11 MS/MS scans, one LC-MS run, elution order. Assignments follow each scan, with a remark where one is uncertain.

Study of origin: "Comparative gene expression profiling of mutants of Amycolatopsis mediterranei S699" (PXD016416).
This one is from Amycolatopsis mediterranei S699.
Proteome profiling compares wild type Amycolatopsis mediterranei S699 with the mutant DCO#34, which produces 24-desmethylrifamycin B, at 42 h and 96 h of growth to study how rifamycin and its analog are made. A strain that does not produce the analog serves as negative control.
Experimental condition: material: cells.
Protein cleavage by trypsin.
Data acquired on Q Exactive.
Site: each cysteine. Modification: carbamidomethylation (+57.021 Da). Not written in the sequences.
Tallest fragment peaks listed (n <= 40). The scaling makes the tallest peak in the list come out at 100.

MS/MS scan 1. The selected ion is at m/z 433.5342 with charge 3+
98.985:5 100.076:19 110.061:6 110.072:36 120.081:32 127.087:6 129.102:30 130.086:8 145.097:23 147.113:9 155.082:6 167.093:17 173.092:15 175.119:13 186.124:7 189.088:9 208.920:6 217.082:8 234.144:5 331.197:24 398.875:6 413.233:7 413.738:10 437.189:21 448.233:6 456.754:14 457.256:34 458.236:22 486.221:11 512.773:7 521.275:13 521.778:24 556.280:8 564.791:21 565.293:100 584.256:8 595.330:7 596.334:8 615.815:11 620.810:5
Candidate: not identified

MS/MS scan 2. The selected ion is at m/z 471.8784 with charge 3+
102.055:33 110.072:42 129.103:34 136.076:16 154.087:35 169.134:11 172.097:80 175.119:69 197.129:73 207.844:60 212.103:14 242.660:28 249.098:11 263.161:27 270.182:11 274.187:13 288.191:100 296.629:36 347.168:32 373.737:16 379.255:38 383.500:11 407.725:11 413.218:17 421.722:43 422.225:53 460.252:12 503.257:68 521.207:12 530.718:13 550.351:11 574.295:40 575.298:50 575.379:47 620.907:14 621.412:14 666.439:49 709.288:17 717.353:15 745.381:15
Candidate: unknown

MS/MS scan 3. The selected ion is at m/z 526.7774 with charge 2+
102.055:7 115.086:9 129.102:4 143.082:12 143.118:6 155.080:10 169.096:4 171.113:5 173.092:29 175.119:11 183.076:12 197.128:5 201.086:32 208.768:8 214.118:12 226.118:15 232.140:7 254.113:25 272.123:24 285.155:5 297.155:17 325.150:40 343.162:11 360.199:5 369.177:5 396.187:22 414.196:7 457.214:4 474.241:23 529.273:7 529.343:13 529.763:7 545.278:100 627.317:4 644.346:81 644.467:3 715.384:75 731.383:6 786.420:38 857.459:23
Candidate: unidentified

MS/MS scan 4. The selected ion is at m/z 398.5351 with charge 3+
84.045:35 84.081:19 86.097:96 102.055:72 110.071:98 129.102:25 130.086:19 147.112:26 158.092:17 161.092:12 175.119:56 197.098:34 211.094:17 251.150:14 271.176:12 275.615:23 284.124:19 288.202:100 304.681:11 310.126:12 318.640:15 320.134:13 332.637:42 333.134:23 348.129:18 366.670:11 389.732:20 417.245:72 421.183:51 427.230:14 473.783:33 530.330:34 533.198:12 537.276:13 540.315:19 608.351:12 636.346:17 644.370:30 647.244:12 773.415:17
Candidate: unknown

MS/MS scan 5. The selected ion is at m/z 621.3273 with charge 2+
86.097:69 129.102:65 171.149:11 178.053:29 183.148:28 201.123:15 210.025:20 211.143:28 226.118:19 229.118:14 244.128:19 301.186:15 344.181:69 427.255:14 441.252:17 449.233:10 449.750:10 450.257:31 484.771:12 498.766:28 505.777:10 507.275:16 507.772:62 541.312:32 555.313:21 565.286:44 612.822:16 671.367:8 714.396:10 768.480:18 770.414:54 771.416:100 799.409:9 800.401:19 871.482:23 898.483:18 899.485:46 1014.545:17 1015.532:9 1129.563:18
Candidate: SGRAAQERNPR (prob. 60%)
Assigned peaks: 612.822 (parent-NH3++), 671.367 (y(5)+), 799.409 (y(6)+)

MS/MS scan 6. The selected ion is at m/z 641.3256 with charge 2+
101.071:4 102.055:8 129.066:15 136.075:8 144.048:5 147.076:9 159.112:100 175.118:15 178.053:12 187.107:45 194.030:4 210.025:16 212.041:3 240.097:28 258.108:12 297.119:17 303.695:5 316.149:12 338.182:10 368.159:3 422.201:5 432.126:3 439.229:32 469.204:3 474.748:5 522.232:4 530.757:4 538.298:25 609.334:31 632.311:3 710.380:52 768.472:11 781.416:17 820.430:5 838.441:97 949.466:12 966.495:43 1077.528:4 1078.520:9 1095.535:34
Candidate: unidentified

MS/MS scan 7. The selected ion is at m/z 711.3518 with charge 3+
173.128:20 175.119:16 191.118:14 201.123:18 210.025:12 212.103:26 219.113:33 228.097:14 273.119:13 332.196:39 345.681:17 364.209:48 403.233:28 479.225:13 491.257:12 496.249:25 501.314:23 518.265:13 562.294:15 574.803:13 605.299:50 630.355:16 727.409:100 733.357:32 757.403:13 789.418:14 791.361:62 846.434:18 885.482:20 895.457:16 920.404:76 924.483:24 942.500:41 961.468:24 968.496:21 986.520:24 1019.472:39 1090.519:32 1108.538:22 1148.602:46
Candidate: unidentified

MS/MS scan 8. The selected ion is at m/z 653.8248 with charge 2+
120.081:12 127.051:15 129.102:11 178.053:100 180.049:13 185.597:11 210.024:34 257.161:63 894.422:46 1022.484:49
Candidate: no confident match

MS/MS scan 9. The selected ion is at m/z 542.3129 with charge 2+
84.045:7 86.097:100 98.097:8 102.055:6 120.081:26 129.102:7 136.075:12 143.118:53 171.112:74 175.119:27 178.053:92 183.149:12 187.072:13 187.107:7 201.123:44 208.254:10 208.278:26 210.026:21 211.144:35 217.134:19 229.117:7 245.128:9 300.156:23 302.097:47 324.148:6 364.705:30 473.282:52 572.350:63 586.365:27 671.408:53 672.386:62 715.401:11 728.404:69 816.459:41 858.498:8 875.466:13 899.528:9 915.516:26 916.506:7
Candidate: not identified

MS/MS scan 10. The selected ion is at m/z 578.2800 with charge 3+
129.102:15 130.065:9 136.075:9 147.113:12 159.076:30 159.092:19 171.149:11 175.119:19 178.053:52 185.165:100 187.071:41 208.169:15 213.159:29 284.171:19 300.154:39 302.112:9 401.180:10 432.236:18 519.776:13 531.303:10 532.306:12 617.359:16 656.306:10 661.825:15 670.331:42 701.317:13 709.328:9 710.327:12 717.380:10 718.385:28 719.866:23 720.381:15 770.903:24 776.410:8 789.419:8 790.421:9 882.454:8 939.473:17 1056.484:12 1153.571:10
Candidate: unassigned

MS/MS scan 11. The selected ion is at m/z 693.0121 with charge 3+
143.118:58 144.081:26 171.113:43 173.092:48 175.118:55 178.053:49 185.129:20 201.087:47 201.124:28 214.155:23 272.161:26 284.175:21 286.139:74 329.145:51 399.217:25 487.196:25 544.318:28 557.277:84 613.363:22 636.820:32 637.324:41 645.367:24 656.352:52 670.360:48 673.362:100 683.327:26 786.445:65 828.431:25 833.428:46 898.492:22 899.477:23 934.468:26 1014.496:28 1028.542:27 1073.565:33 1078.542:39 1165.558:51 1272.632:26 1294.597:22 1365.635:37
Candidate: none found
Part of the spectrum fits: AEQLSALAESGSTYLGTSHR (3+, m/z 693.34): 175.118 (y(1)+), 201.087 (b(2)+), 329.145 (b(3)+), 557.277 (y(5)+), 670.360 (y(6)+), 833.428 (y(7)+), 934.468 (y(8)+), 1165.558 (y(11)+), 1294.597 (y(12)+), 1365.635 (y(13)+)